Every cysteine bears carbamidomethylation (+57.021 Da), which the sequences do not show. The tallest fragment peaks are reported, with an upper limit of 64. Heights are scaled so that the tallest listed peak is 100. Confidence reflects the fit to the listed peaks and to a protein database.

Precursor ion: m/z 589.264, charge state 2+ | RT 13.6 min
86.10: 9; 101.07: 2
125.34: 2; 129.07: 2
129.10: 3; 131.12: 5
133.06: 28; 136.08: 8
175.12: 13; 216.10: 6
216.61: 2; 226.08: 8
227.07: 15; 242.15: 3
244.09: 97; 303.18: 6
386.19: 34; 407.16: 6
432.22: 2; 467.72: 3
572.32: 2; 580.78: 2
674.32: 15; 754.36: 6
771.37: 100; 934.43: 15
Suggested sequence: DQYPGGQEQR
Assignment confidence: 0.99
Mods: none
Calculated monoisotopic mass: 1176.5160 Da
Bonds covered: 6 of 9
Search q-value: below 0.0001
Source protein: Mycothiol-dependent maleylpyruvate isomerase metal-binding domain-containing protein (FRAAL6831, Q0RAT6)
Location: 99-108
Observed mass: 1176.513 Da
Order taken from the database: D1-Q2, G5-Q7
What each peak is:
86.10: 9 (none); 101.07: 2 (imm Q)
125.34: 2 (none); 129.07: 2 (none)
129.10: 3 (none); 131.12: 5 (none)
133.06: 28 (none); 136.08: 8 (imm Y)
175.12: 13 (y1); 216.10: 6 (a2)
216.61: 2 (none); 226.08: 8 (b2-H2O)
227.07: 15 (b2-NH3); 242.15: 3 (none)
244.09: 97 (b2); 303.18: 6 (y2)
386.19: 34 (y7^2); 407.16: 6 (b3)
432.22: 2 (y3); 467.72: 3 (y8^2)
572.32: 2 (none); 580.78: 2 (none)
674.32: 15 (y6); 754.36: 6 (none)
771.37: 100 (y7); 934.43: 15 (y8)

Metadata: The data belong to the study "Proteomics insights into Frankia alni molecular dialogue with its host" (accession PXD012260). The material is from Frankia alni ACN14a. The digesting enzyme was trypsin. Recorded on Q Exactive.